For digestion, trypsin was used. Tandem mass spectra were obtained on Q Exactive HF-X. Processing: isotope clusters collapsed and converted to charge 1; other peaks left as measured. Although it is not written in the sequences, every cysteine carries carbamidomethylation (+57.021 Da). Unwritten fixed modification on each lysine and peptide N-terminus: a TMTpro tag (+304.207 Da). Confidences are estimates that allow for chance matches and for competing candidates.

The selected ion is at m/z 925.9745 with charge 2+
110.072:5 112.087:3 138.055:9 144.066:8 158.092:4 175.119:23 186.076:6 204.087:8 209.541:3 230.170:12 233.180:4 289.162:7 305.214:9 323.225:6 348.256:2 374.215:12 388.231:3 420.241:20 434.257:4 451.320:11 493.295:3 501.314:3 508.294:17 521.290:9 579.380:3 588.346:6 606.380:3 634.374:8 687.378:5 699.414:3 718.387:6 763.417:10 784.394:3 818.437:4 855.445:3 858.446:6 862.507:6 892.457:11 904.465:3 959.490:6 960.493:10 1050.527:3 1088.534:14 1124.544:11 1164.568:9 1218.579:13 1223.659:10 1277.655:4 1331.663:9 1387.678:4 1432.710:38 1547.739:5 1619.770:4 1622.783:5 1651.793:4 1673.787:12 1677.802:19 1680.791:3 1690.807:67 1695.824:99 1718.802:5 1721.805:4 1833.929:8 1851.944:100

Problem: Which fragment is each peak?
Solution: 175.119 (y1 +R), 374.215 (y3 +QA), 687.378 (y6 +LAE), 858.446 (y8 +GN), 959.490 (y9 +T), 1088.534 (y10 +E), 420.241 (b1 +N(+0.98)), 521.290 (b2 +T), 634.374 (b3 +I), 763.417 (b4 +E), 892.457 (b5 +E), 1050.527 (b7 +TG), 1164.568 (b8 +N), 1277.655 (b9 +L), 158.092 (y1-NH3), 784.394 (y7-NH3), 1331.663 (b10-NH3), 493.295 (a2), 606.380 (a3), 112.087 (Imm-R-NH3), 305.214 (intact tag)

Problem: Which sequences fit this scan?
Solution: N(+0.98)TIEETGNLAEQAR (confidence 0.99)